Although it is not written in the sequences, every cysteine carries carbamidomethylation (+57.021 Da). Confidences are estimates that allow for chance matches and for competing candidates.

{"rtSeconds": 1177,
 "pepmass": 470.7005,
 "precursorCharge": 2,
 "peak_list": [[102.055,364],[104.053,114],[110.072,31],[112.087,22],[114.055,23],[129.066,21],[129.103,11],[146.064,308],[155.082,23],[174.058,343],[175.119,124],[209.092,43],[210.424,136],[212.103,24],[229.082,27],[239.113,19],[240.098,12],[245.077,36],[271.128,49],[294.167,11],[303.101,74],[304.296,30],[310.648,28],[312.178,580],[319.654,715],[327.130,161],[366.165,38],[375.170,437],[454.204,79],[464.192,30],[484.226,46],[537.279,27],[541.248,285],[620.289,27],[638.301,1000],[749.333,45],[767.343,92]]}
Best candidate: (+42.01)-MEPGGDHR [99%]
Chemical formula: C37H57N13O14S; Source protein: Zinc finger translocation-associated protein (ZFTA, C9JLR9); Position in protein: 1-8; Measured neutral mass: 939.386 Da; Order taken from the database: G5-D6
Fragment ions: imm E (102.055), imm M (104.053), imm H (110.072), imm R-NH3 (112.087), a1 (146.064), internal PG (155.082), b1 (174.058), y1 (175.119), internal PGG (212.103), y5(2+) (271.128), y2-H2O (294.167), b2 (303.101), y6-H2O(2+) (310.648), y2 (312.178), y6(2+) (319.654), internal PGGD (327.130), y7-H2O(2+) (375.170), internal PGGDH (464.192), y4 (484.226), y5 (541.248), y6-H2O (620.289), y6 (638.301), y7-H2O (749.333), y7 (767.343)

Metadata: Sampled organism(s): Homo sapiens. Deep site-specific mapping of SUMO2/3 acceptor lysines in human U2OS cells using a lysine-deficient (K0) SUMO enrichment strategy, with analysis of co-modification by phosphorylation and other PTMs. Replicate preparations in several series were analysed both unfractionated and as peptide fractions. The sample: strain: U2OS; material: cells; method: Q Exactive HF; fraction: F0. Digestion protease: trypsin. Precursors were fragmented using HCD.